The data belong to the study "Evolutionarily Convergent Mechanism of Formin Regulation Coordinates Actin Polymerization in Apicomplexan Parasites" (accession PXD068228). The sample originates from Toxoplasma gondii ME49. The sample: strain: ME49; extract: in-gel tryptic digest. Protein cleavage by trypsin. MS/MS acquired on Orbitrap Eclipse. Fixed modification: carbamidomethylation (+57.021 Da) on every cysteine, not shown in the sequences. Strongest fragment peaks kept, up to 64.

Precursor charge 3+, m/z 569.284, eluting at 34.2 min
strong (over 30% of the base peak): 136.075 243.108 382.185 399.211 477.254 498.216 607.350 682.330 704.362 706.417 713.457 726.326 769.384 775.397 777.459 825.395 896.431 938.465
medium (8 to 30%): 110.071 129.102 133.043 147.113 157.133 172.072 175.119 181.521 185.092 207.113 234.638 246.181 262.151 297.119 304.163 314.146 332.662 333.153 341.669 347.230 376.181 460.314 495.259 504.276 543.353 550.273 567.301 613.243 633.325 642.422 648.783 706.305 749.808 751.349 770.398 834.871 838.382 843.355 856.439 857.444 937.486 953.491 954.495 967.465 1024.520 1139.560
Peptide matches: {"QRNPADSCAVM[Oxidation]ITVK": "99%"}
Modifications: oxidation on M11
Formula: C69H120N22O24S2
Cleavages seen: 11 of 14
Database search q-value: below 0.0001
Species: Toxoplasma gondii
Peak identities: 147.11 is y1; 246.18 is y2; 347.23 is y3; 460.31 is y4; 607.35 is y5; 706.42 is y6; 777.46 is y7; 937.49 is y8; 1024.52 is y9; 1139.56 is y10; 399.21 is b3; 567.30 is b5; 682.33 is b6; 341.67 is b6++; 129.10 is y1-H2O; 543.35 is y5-CH4SO; 642.42 is y6-CH4SO; 713.46 is y7-CH4SO; 382.19 is b3-NH3; 550.27 is b5-NH3; 332.66 is b6-H2O++; 333.15 is b6-NH3++; 751.35 is b7-H2O; 376.18 is b7-H2O++; 133.04 is Imm-C(cam)